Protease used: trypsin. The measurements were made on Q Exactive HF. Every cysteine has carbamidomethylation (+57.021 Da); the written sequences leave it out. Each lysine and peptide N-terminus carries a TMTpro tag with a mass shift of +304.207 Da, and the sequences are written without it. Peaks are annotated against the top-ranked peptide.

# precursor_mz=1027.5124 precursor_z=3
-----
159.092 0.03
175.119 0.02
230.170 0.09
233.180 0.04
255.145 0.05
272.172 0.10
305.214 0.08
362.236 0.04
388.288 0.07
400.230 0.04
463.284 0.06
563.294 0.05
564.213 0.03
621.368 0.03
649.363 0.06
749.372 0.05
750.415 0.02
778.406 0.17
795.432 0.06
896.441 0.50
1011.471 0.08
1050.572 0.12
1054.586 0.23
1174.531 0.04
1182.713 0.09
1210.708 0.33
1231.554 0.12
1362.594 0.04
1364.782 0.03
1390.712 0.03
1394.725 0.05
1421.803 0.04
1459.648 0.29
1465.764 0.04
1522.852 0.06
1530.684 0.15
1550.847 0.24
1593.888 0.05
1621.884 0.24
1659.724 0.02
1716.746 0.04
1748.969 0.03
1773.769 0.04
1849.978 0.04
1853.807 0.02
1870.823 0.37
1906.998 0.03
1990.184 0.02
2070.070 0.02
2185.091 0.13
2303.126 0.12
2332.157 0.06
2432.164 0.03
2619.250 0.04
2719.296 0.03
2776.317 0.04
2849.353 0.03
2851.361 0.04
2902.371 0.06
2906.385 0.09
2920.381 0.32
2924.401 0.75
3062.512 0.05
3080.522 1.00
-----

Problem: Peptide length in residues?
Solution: Its length is 21 residues.

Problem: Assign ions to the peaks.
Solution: 175.119 y1 +R | 272.172 y2 +P | 400.230 y3 +Q | 563.294 y4 +Y | 749.372 y5 +W | 896.441 y6 +F | 1011.471 y7 +D | 1174.531 y8 +Y | 1231.554 y9 +G | 1362.594 y10 +M | 1459.648 y11 +P | 1530.684 y12 +A | 1659.724 y13 +E | 1716.746 y14 +G | 1773.769 y15 +G | 1870.823 y16 +P | 2303.126 y17 +K | 2432.164 y18 +E | 2719.296 y20 +TW | 362.236 b1 +G | 463.284 b2 +T | 649.363 b3 +W | 778.406 b4 +E | 1210.708 b5 +K | 1364.782 b7 +PG | 1421.803 b8 +G | 1550.847 b9 +E | 1621.884 b10 +A | 1849.978 b12 +PM | 1906.998 b13 +G | 2070.070 b14 +Y | 2185.091 b15 +D | 2332.157 b16 +F | 255.145 y2-17 | 1853.807 y16-17 | 621.368 a3 | 750.415 a4 | 1182.713 a5 | 1522.852 a9 | 1593.888 a10 | 3080.522 parent | 564.213 internal PMGYD | 159.092 immonium W | 305.214 cleaved tag

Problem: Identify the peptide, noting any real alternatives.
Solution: GTWEKPGGEAPMGYDFWYQPR
P(correct): 0.99
Alternatives: none

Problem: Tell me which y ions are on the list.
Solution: y1, y2, y3, y4, y5, y6, y7, y8, y9, y10, y11, y12, y13, y14, y15, y16, y17, y18 and y20.

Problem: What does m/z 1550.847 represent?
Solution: That peak, m/z 1550.847, is b9: the first 9 residues (GTWEKPGGE), charge 1+.